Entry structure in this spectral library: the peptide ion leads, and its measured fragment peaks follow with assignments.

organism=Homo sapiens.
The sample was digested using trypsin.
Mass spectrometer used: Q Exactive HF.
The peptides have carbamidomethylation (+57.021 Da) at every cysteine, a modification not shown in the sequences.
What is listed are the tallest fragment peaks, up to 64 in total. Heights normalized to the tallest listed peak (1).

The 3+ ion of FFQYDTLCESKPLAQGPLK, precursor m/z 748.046
143.118 ... 0.098
147.113 ... 0.136 [y1+]
165.102 ... 0.056
171.111 ... 0.100
173.128 ... 0.064
175.118 ... 0.179
183.149 ... 0.062
187.107 ... 0.065
201.123 ... 0.094
215.101 ... 0.067
215.139 ... 0.063
216.134 ... 0.055
219.112 ... 0.192
226.119 ... 0.133
243.132 ... 0.053
247.108 ... 0.146
264.133 ... 0.071
267.149 ... 0.442 [a2+]
274.120 ... 0.060
274.188 ... 0.053
276.133 ... 0.113
283.109 ... 0.608
290.081 ... 0.068
295.142 ... 0.092 [b2+]
304.211 ... 0.066
311.104 ... 0.376
341.221 ... 0.106
357.250 ... 0.055 [y3+]
360.189 ... 0.164
414.276 ... 0.136 [y4+]
424.187 ... 0.355
460.284 ... 0.125
473.161 ... 0.058
491.181 ... 0.060
525.309 ... 0.064 [y5-NH3+]
559.355 ... 0.070
613.370 ... 0.071 [y6+]
664.344 ... 0.105 [y12++]
664.859 ... 0.075
679.333 ... 0.069
692.404 ... 0.069
722.425 ... 0.218
771.428 ... 0.054 [y14++]
823.510 ... 0.424 [y8+]
824.503 ... 0.195
829.450 ... 0.059
851.472 ... 0.246
852.455 ... 0.080
878.440 ... 0.128
910.477 ... 0.085 [y16++]
950.465 ... 0.056
951.598 ... 0.066 [y9+]
965.969 ... 0.090 [y17-NH3++]
966.484 ... 0.070
1014.520 ... 0.180
1020.542 ... 0.052
1038.625 ... 0.114 [y10+]
1071.546 ... 1.000
1073.540 ... 0.131
1167.653 ... 0.095 [y11+]
1184.625 ... 0.454
1185.643 ... 0.288
1327.691 ... 0.100 [y12+]
1328.678 ... 0.071
Match probability: 0.99

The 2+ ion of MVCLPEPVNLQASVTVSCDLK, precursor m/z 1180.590
147.113 ... 0.075 [y1+]
167.034 ... 0.045
168.065 ... 0.261
169.134 ... 0.112 [int PV-CO]
175.121 ... 0.042
186.076 ... 0.095
197.130 ... 0.056 [int PV]
199.108 ... 0.056 [int PE-CO]
203.121 ... 0.193 [a2+]
204.088 ... 0.297
227.104 ... 0.200 [int PE]
231.117 ... 0.260 [b2+]
246.126 ... 0.180 [int CL-CO]
254.150 ... 0.044
260.196 ... 0.099 [y2+]
274.091 ... 0.095
274.120 ... 0.162 [int CL]
300.135 ... 0.396
304.257 ... 0.046
311.174 ... 0.142 [int PVN]
324.157 ... 0.054 [int PEP]
348.158 ... 0.048
363.105 ... 0.044
363.150 ... 0.056 [a3+]
366.139 ... 0.097
391.144 ... 1.000 [b3+]
393.144 ... 0.066
401.181 ... 0.045
405.160 ... 0.069
413.218 ... 0.115
423.223 ... 0.080 [int PEPV]
424.253 ... 0.053 [int PVNL]
476.237 ... 0.047 [a4+]
504.230 ... 0.071 [b4+]
535.258 ... 0.068 [y4+]
537.270 ... 0.051
552.309 ... 0.057 [int PVNLQ]
622.284 ... 0.289 [y5+]
623.272 ... 0.046
633.329 ... 0.043
650.344 ... 0.073
721.344 ... 0.079 [y6+]
783.387 ... 0.046
807.413 ... 0.062 [y15-NH3++]
815.926 ... 0.080 [y15++]
822.397 ... 0.229 [y7+]
896.458 ... 0.044
921.457 ... 0.080 [y8+]
928.978 ... 0.055 [y17++]
929.465 ... 0.051
1008.513 ... 0.177 [y9+]
1079.538 ... 0.217 [y10+]
1080.560 ... 0.091
1152.598 ... 0.066
1190.555 ... 0.094 [y11-NH3+]
1207.579 ... 0.127 [y11+]
1208.615 ... 0.060
1320.658 ... 0.086 [y12+]
1434.698 ... 0.084 [y13+]
1435.748 ... 0.056
1630.873 ... 0.140 [y15+]
1631.824 ... 0.111
1856.964 ... 0.098 [y17+]
1858.895 ... 0.047
Match probability: 0.99

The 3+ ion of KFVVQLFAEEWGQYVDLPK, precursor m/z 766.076
143.118 ... 0.098
147.113 ... 0.288 [y1+]
159.092 ... 1.000 [imm W]
171.114 ... 0.140
173.094 ... 0.123
175.118 ... 0.328
183.150 ... 0.254
186.087 ... 0.156
199.107 ... 0.280
199.145 ... 0.096
199.181 ... 0.123
201.123 ... 0.108
211.144 ... 0.168
215.139 ... 0.149
226.156 ... 0.123 [y2-H2O+]
227.105 ... 0.136
227.174 ... 0.101
228.133 ... 0.111 [y4-NH3++]
236.103 ... 0.205
242.151 ... 0.160
243.132 ... 0.102
244.164 ... 0.707 [y2+]
259.092 ... 0.096
327.204 ... 0.105 [int VVQ]
342.130 ... 0.125
357.251 ... 0.106 [y3+]
430.245 ... 0.274
431.241 ... 0.172
463.235 ... 0.117
472.279 ... 0.126 [y4+]
519.250 ... 0.141
524.329 ... 0.107
625.281 ... 0.132
632.338 ... 0.218
637.421 ... 0.120
642.321 ... 0.349
643.315 ... 0.433
650.344 ... 0.183
667.869 ... 0.171
715.454 ... 0.214 [b6+]
734.411 ... 0.207 [y6+]
758.351 ... 0.142
763.443 ... 0.128
845.447 ... 0.097 [y7-NH3+]
857.447 ... 0.115
862.508 ... 0.140 [b7+]
901.492 ... 0.140 [y8-H2O+]
919.486 ... 0.371 [y8+]
920.467 ... 0.161
980.471 ... 0.184
981.460 ... 0.136
988.461 ... 0.109
989.496 ... 0.096
1003.473 ... 0.120
1004.498 ... 0.097
1014.550 ... 0.104
1062.602 ... 0.135 [b9+]
1092.515 ... 0.102
1093.524 ... 0.158
1105.577 ... 0.122 [y9+]
1106.604 ... 0.117
1108.582 ... 0.127
1191.614 ... 0.183
1334.678 ... 0.181
Match probability: 0.99